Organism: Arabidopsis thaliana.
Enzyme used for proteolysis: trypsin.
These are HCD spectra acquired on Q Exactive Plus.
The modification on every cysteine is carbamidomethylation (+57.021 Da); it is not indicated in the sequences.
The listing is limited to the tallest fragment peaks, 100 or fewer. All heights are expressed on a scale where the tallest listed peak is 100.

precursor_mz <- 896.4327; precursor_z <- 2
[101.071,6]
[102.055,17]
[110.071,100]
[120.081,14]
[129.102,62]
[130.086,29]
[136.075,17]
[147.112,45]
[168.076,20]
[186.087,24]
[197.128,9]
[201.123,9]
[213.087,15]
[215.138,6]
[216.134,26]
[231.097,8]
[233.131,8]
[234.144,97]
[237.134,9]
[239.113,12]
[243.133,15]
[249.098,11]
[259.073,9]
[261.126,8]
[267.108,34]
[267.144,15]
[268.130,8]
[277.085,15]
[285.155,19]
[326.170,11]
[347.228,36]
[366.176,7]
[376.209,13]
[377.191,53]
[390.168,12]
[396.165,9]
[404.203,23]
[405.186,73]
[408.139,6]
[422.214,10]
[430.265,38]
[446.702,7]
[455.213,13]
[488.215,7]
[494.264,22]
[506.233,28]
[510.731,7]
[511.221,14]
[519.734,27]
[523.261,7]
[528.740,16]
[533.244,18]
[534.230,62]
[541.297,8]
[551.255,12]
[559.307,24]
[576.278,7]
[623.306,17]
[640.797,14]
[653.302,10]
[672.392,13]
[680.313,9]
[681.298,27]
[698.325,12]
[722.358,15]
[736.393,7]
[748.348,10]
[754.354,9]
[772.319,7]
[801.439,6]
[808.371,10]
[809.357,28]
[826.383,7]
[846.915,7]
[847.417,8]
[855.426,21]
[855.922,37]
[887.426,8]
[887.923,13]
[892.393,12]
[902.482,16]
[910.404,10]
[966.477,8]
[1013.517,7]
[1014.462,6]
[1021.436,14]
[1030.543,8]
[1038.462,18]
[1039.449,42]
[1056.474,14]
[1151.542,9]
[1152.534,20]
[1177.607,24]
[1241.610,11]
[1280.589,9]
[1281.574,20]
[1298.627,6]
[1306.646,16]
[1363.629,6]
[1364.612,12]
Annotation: {"101.071": "a1", "102.055": "immonium E", "110.071": "immonium H", "120.081": "immonium F", "129.102": "y1-H2O", "130.086": "y1-NH3", "147.112": "y1", "168.076": "b2-H2O", "186.087": "b2", "201.123": "LS internal", "213.087": "TE-H2O internal", "215.138": "EI-CO internal", "216.134": "y2-H2O", "231.097": "TE internal", "233.131": "M[Oxidation]L-CO internal", "234.144": "y2", "237.134": "VH internal", "239.113": "HE-CO internal", "243.133": "EI internal", "249.098": "HE-H2O internal", "259.073": "EM[Oxidation]-H2O internal", "261.126": "M[Oxidation]L internal", "267.108": "HE internal", "267.144": "b3-H2O", "268.130": "b3-NH3", "277.085": "EM[Oxidation] internal", "285.155": "b3", "347.228": "y3", "366.176": "VHE internal", "390.168": "IEM[Oxidation] internal", "404.203": "b4-H2O", "405.186": "b4-NH3", "422.214": "b4", "430.265": "y4-CH4SO", "455.213": "b8-H2O++", "494.264": "y4", "519.734": "b9-H2O++", "523.261": "a5", "528.740": "b9++", "533.244": "b5-H2O", "534.230": "b5-NH3", "551.255": "b5", "559.307": "y5-CH4SO", "576.278": "b10-H2O++", "623.306": "y5", "640.797": "b11-H2O++", "672.392": "y6-CH4SO", "680.313": "b6-H2O", "681.298": "b6-NH3", "698.325": "b6", "722.358": "y12-CH4SO++", "736.393": "y6", "754.354": "y12++", "808.371": "b7-H2O", "809.357": "b7-NH3", "826.383": "b7", "847.417": "y7-H2O", "887.426": "precursor-H2O++", "887.923": "precursor-NH3++", "902.482": "y8-CH4SO", "910.404": "b8-NH3", "966.477": "y8", "1030.543": "y9-CH4SO", "1038.462": "b9-H2O", "1039.449": "b9-NH3", "1056.474": "b9", "1151.542": "b10-H2O", "1152.534": "b10-NH3", "1177.607": "y10-CH4SO", "1241.610": "y10", "1280.589": "b11-H2O", "1281.574": "b11-NH3", "1306.646": "y11-CH4SO"}
Possible peptides:
#1 QGVHEFQTEIEM[Oxidation]LSK, 0.99
Chemical formula: C77H122N20O27S; Monoisotopic mass: 1790.8509 Da; Mass error: -0.0 ppm; Intensity explained: 81%; Bond coverage: 12 of 14; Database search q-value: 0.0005; Termini: one end was not made by the enzyme; Order not fixed by the main ion series: Q1-G2, T8-E9